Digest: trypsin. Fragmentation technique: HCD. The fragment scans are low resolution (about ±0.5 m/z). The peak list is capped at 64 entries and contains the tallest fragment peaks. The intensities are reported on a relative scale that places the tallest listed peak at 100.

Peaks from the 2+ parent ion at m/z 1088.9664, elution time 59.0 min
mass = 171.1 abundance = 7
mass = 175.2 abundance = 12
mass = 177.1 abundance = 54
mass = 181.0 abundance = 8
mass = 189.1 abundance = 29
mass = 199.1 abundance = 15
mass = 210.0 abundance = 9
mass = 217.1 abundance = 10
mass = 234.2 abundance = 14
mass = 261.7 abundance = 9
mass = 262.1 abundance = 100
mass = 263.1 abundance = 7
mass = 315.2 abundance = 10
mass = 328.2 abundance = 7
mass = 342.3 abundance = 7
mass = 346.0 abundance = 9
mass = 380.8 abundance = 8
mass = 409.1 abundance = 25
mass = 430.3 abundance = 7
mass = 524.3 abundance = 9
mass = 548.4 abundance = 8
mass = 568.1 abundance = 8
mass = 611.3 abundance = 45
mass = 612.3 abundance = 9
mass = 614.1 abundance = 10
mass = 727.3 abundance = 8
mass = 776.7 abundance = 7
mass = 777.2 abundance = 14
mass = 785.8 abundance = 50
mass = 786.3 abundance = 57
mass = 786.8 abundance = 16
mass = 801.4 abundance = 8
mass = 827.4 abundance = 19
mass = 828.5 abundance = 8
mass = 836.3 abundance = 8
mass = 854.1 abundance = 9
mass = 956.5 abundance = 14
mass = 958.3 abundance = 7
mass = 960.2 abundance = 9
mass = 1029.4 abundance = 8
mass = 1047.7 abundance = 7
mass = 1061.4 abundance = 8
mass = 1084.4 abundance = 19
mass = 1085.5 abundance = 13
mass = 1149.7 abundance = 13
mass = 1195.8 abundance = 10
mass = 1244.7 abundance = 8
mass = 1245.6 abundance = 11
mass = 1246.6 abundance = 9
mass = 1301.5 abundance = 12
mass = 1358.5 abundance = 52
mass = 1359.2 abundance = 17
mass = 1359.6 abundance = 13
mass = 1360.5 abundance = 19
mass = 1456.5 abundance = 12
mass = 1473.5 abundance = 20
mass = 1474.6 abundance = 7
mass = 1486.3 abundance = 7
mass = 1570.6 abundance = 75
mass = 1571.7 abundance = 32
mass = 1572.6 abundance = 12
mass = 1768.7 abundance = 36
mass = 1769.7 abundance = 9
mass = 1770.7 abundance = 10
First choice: [Carbamidomethyl]-FGFPTPDGGC[Carbamidomethyl]QETDSTFTR 0.70; something else 0.30
Assignments:
175.2 y1 +R
524.3 y4 +TFT
611.3 y5 +S
827.4 y7 +TD
956.5 y8 +E
1084.4 y9 +Q
1244.7 y10 +C[Carbamidomethyl]
1301.5 y11 +G
1358.5 y12 +G
1473.5 y13 +D
1570.6 y14 +P
786.3 y14^2
836.3 y15^2 +T
1768.7 y16 +P
958.3 y17^2 +F
262.1 b2 +[Carbamidomethyl]-FG
409.1 b3 +F
1456.5 y13-NH3
776.7 y14-H2O^2
801.4 b7-H2O
177.1 a1
234.2 a2
612.3 y5+i
828.5 y7+i
1085.5 y9+i
1474.6 y13+i
1571.7 y14+i
1769.7 y16+i